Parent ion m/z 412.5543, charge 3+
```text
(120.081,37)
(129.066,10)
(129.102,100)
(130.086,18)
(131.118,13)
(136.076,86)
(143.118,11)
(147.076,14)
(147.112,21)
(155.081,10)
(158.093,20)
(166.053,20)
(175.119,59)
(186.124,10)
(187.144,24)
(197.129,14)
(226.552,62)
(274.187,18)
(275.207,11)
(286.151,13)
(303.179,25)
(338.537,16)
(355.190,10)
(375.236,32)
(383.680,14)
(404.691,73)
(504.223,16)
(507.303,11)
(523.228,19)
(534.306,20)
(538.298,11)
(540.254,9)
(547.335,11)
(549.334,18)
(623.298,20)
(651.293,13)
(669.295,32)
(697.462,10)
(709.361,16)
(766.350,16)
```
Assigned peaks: 147.112: y1 | 275.207: y2 | 534.306: y4 | 129.102: y1-H2O | 130.086: y1-NH3
Proposed peptides:
- TPM[+15.9949]GSLVC[+57.0215]VKK (0.90)
Modified residues: oxidation on M3 and carbamidomethylation on C8; Theoretical neutral mass: 1234.6414 Da; Precursor error: -0.2 ppm; Explained intensity: 18%; Protein: Peptidase family protein (Ferpe_1345, H9UD29); Location: 48-58; Protein's organism: Fervidobacterium pennivorans; Precursor neutral mass: 1234.641 Da

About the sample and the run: Organism(s): Fervidobacterium pennivorans DSM 9078. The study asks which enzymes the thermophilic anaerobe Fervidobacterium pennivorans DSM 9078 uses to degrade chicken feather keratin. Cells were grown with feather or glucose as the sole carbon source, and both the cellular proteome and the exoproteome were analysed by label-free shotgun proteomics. The sample: strain: DSM 9078; genome: CP003260. Digestion protease: trypsin. Data acquired on Orbitrap Exploris 480.